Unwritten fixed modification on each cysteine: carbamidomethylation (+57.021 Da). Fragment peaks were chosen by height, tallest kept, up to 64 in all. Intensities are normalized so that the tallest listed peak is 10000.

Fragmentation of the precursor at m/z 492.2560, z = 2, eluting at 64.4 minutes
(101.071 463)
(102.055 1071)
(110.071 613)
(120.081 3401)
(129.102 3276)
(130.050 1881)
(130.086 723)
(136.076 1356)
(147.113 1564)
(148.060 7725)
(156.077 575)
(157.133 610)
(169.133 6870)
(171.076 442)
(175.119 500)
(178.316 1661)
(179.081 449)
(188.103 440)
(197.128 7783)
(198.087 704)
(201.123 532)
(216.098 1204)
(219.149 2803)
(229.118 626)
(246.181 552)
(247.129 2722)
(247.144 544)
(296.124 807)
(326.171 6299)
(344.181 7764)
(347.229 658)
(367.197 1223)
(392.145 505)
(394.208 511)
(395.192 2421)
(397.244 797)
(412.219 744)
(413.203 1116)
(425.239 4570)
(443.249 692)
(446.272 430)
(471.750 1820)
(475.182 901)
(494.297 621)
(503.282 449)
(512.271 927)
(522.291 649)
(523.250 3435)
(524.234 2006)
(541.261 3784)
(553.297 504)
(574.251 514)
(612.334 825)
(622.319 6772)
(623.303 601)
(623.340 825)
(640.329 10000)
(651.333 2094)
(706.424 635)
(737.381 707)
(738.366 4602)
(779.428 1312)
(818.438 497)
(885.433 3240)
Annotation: {"148.060": "y1 +E", "247.129": "y2 +V", "344.181": "y3 +P", "443.249": "y4 +V", "216.098": "b2 +QS", "412.219": "b4 +PV", "541.261": "b5 +E", "640.329": "b6 +V", "737.381": "b7 +P", "130.050": "y1-H2O", "229.118": "y2-H2O", "326.171": "y3-H2O", "425.239": "y4-H2O", "198.087": "b2-H2O", "296.124": "b3-NH3", "394.208": "b4-H2O", "395.192": "b4-NH3", "523.250": "b5-H2O", "524.234": "b5-NH3", "622.319": "b6-H2O", "623.303": "b6-NH3", "818.438": "b8-H2O", "101.071": "a1", "188.103": "a2", "612.334": "a6", "169.133": "internal PV-CO", "197.128": "internal PV", "413.203": "internal SPVE", "522.291": "internal PVEVP", "102.055": "imm(E)"}
Assignment: QSPVEVPVE (prob. 99%)
PTMs: none | Calculated mass: 982.4971 Da | Error: +0.3 ppm | Matched intensity: 67% | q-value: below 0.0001 | Observed mass: 982.497 Da | Order taken from the database: Q1-S2, P3-V4

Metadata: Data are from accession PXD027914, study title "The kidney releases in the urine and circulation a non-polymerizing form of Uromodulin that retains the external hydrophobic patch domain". Recorded for this sample: organism: Homo sapiens; method: Orbitrap Fusion Lumos, trypsin digest, EThcD. Digestion of the proteins employed trypsin. Fragmentation = HCD.